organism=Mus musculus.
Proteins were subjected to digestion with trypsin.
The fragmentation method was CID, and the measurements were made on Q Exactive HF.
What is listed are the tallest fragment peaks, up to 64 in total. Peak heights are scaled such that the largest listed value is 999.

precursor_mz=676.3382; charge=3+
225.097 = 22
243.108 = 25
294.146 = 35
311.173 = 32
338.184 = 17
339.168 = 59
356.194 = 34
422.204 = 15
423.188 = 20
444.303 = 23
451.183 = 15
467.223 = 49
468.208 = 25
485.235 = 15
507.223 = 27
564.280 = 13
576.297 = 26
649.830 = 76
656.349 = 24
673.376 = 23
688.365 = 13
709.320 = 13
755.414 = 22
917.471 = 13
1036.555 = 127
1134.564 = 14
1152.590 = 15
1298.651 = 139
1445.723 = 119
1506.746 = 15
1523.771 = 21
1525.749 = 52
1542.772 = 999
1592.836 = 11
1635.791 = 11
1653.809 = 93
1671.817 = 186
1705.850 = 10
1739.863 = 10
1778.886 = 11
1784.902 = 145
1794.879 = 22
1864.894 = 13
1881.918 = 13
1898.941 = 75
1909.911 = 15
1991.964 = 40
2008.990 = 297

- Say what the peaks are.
  444.30: y3 | 673.38: y5 | 1036.56: y8 | 576.30: y9++ | 1298.65: y10 | 649.83: y10++ | 1445.72: y11 | 1542.77: y12 | 1671.82: y13 | 1784.90: y14 | 1898.94: y15 | 243.11: b2 | 356.19: b3 | 485.24: b4 | 656.35: y5-NH3 | 755.41: y6-NH3 | 1134.56: y9-NH3 | 1525.75: y12-NH3 | 1653.81: y13-H2O | 1881.92: y15-NH3 | 225.10: b2-H2O | 338.18: b3-H2O | 339.17: b3-NH3 | 467.22: b4-H2O | 468.21: b4-NH3 | 564.28: b5-H2O | 507.22: int. PFFD

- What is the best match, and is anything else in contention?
  QNLEPFFDTYVNDLRR, confident, 99%

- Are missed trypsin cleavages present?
  1, on the C-terminal side of R15.

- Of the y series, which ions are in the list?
  y3, y5, y8, y9, y10, y11, y12, y13, y14 and y15.

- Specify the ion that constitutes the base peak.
  m/z 1542.772 = y12; the last 12 residues (PFFDTYVNDLRR), charge 1+.

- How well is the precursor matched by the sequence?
  From the calculated m/z, 676.3376, an error of +1.0 ppm follows.